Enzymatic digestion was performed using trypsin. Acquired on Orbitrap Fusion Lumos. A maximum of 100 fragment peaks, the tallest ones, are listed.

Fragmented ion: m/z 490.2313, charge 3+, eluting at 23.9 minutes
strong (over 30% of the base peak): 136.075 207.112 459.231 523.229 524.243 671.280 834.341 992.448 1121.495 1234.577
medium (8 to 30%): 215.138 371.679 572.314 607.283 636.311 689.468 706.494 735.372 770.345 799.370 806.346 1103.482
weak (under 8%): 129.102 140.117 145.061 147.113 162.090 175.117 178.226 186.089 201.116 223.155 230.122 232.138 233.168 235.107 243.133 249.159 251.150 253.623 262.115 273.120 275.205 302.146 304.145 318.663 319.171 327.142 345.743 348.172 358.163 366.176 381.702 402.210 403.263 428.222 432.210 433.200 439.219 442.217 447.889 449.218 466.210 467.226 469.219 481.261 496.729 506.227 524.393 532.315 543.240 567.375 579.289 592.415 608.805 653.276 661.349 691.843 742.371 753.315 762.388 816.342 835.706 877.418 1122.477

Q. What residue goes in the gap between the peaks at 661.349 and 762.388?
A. The difference is 101.039, which corresponds to threonine (T), residue mass 101.048.

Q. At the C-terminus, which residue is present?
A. Lysine, symbol K.

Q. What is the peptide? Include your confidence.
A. SFLEDDTEEQKK - confident

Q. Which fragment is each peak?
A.
147.113 → y1
275.205 → y2
403.263 → y3
532.315 → y4
661.349 → y5
762.388 → y6
381.702 → y6²⁺
877.418 → y7
439.219 → y7²⁺
992.448 → y8
496.729 → y8²⁺
1121.495 → y9
1234.577 → y10
235.107 → b2
129.102 → y1-H2O
1103.482 → y9-H2O
459.231 → b4-H2O
653.276 → b11-NH3²⁺
207.112 → a2
Likely interfering peptide: HIDTGM[Oxidation]YLGM[Oxidation]SGR (3+), giving y1 175.117, y2 232.138, b2 251.150, y3 319.171, b3 366.176, y4 466.210, b4 467.226, y5 523.229, b5 524.243, y6 636.311, b6 671.280, y7 799.370, b7 834.341